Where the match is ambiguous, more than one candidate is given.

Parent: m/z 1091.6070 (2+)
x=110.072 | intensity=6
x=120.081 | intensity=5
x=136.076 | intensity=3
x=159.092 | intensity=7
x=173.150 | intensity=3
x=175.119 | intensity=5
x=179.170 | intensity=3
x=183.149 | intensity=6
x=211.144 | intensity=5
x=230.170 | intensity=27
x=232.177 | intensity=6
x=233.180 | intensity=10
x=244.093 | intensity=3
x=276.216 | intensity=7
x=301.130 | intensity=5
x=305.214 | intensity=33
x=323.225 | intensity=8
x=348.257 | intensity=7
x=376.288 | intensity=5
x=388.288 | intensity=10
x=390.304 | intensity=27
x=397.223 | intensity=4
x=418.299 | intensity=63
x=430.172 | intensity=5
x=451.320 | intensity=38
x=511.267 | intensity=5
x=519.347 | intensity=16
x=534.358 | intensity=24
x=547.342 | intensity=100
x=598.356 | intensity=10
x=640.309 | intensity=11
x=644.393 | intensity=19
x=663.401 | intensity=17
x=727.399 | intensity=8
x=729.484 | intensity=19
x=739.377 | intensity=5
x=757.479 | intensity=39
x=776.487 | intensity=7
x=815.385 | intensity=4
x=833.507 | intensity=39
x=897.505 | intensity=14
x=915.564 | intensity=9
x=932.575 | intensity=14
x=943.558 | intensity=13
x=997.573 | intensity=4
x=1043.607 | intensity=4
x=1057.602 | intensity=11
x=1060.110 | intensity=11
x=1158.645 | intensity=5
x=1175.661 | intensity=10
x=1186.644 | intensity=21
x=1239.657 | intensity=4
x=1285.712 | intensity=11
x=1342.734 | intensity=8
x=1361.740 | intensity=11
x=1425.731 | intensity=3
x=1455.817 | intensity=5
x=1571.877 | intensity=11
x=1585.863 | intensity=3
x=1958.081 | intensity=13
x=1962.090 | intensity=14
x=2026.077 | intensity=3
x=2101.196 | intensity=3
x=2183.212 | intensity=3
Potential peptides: {"(tmtpro)-LEPIWNEVGLEM(ox)K(tmtpro)": 0.99}
Modified residues: a TMTpro tag on the N-terminus, oxidation on M12 and a TMTpro tag on K13; Mass error: -0.3 ppm; Bonds covered: 12 of 12; Protein match: Protein disulfide-isomerase TMX3 (TMX3, Q96JJ7); Protein positions: 59-71; Species: Homo sapiens; Neutral mass: 2181.199 Da
Peak identities: W immonium at 159.092, internal PI-CO at 183.149, internal PI at 211.144, internal NE at 244.093, internal WN at 301.130, intact tag at 305.214, a1 at 390.304, internal PIW at 397.223, b1 at 418.299, internal WNE at 430.172, y1 at 451.320, internal PIWN at 511.267, a2 at 519.347, y2-CH4SO at 534.358, b2 at 547.342, y2 at 598.356, internal PIWNE at 640.309, b3 at 644.393, y3-CH4SO at 663.401, y3 at 727.399, a4 at 729.484, internal PIWNEV at 739.377, b4 at 757.479, y4-CH4SO at 776.487, y5-CH4SO at 833.507, y5 at 897.505, a5 at 915.564, y6-CH4SO at 932.575, b5 at 943.558, b6 at 1057.602, a7 at 1158.645, y8-CH4SO at 1175.661, b7 at 1186.644, y8 at 1239.657, b8 at 1285.712, b9 at 1342.734, y9-CH4SO at 1361.740, y9 at 1425.731, b10 at 1455.817, y11-CH4SO at 1571.877

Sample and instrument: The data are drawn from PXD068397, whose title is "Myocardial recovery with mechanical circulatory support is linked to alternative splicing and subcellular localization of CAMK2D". Sample source (organism): Homo sapiens. Digestion of the proteins employed trypsin. Measured on Q Exactive HF-X. These are deconvoluted peaks, so an ion of higher charge, the precursor included, can appear at its 1+ m/z.